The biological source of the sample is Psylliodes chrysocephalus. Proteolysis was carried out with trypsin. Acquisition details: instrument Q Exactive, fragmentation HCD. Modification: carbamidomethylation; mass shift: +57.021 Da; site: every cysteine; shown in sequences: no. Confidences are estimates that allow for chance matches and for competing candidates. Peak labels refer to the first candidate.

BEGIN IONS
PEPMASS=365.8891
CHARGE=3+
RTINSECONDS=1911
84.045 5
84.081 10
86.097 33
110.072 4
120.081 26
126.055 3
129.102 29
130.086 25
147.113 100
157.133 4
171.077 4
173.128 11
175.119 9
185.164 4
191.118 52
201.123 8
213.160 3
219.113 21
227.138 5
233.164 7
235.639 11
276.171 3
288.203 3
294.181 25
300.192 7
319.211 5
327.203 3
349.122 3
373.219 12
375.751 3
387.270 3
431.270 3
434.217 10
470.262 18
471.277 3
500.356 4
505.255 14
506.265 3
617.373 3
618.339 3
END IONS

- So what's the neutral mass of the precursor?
  First m/z − 1.00728, then × 3: 1094.645 Da.

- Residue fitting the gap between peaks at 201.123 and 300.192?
  The gap equals 99.069 and corresponds to valine (V), which has a residue mass of 99.068.

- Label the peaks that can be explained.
  y1 +R = 175.119; y3 +PT = 373.219; y4²⁺ +P = 235.639; b2 +TV = 201.123; b3 +V = 300.192; a2 = 173.128; imm L/I = 86.097

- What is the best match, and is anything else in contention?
  TVVLNVPPTR (secure)

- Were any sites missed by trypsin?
  Count: 0.

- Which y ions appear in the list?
  y1, y3 and y4.

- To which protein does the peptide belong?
  Mitochondrial-processing peptidase subunit beta (PSYICH_LOCUS8300, A0A9P0CSJ0), residues 39 to 48.

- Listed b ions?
  b2 and b3.